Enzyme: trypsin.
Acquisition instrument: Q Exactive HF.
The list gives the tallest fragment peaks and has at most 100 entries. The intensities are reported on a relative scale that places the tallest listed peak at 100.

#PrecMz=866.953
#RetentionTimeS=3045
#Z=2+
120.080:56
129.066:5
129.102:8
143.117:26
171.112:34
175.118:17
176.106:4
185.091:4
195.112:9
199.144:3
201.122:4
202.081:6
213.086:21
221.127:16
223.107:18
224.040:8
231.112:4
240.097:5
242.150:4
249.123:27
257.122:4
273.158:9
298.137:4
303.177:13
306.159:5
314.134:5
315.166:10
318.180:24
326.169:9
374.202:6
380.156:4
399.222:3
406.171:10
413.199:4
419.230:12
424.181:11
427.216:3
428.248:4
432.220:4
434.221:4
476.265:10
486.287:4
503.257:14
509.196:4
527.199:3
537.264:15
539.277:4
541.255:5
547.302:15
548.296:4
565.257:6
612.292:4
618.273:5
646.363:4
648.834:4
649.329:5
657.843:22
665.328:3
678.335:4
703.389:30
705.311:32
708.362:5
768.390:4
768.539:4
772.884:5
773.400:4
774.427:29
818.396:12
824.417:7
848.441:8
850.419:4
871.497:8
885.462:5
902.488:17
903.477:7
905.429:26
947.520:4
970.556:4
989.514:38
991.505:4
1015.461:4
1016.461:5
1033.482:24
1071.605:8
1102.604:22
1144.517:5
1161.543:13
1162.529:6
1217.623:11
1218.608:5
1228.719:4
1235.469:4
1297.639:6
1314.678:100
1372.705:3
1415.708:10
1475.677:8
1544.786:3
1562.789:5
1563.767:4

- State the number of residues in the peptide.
  Residues: 17.

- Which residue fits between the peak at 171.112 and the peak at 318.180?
  A gap of 147.068 fits phenylalanine (F), residue mass 147.068.

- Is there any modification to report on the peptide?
  No modifications to list.

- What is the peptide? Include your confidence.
  - AVFTPDLSQAGVAGLMR (almost certain)

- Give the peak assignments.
  175.118 -> y1 | 306.159 -> y2 | 476.265 -> y4 | 547.302 -> y5 | 646.363 -> y6 | 703.389 -> y7 | 774.427 -> y8 | 902.488 -> y9 | 989.514 -> y10 | 1102.604 -> y11 | 1217.623 -> y12 | 657.843 -> y13 2+ | 1415.708 -> y14 | 708.362 -> y14 2+ | 1562.789 -> y15 | 171.112 -> b2 | 318.180 -> b3 | 419.230 -> b4 | 1314.678 -> b14 | 885.462 -> y9-NH3 | 648.834 -> y13-H2O 2+ | 649.329 -> y13-NH3 2+ | 1544.786 -> y15-H2O | 772.884 -> y15-H2O 2+ | 773.400 -> y15-NH3 2+ | 1297.639 -> b14-NH3 | 143.117 -> a2 | 129.066 -> int AG | 185.091 -> int PD-CO | 201.122 -> int LS | 213.086 -> int PD | 221.127 -> int FT-CO | 231.112 -> int FT-H2O | 242.150 -> int AGL | 249.123 -> int FT | 257.122 -> int QAG | 314.134 -> int TPD | 326.169 -> int PDL | 413.199 -> int PDLS | 427.216 -> int TPDL | 541.255 -> int PDLSQ | 612.292 -> int PDLSQA | 120.080 -> imm F

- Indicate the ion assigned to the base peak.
  The identity of the m/z 1314.678 peak is b14: the first 14 residues (AVFTPDLSQAGVAG), charge 1+.